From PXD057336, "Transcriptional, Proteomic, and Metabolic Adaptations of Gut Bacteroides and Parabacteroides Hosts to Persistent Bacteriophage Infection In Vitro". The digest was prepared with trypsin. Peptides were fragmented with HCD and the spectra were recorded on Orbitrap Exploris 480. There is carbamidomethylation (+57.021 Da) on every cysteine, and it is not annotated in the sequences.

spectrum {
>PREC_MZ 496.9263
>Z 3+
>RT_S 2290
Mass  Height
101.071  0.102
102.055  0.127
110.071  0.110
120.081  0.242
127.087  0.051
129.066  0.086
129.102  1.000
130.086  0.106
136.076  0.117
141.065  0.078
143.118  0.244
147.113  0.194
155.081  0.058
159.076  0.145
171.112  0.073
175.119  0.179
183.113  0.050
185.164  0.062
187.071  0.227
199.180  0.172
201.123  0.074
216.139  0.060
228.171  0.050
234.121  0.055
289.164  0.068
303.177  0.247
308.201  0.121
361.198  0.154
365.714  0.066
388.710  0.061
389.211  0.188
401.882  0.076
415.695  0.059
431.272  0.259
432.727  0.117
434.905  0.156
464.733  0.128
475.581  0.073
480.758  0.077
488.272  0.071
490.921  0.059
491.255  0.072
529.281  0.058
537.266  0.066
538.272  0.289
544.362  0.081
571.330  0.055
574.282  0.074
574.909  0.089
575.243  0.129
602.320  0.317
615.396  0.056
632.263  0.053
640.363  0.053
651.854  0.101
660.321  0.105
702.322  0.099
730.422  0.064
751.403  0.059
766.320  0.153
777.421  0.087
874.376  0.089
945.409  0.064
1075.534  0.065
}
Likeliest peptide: GEVKDTEDALKGAR (99%)
Mods: none; Chemical formula: C61H105N19O24; Mass error: -0.6 ppm; Bonds covered: 10 of 13; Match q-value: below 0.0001; From protein: RNA-binding transcriptional accessory protein (DWX27_06815, A0A412PC47); Protein positions: 147-160; Species: Bacteroides intestinalis
Ion assignments: 102.055 -> immonium E; 159.076 -> a2; 175.119 -> y1; 187.071 -> b2; 216.139 -> y4++; 303.177 -> y3; 308.201 -> y6++; 365.714 -> y7++; 401.882 -> y11+++; 431.272 -> y4; 434.905 -> y12+++; 480.758 -> y9++; 490.921 -> precursor-H2O+++; 491.255 -> precursor-NH3+++; 538.272 -> y10++; 544.362 -> y5; 602.320 -> y11++; 615.396 -> y6; 651.854 -> y12++; 730.422 -> y7; 874.376 -> b8; 945.409 -> b9; 1075.534 -> y10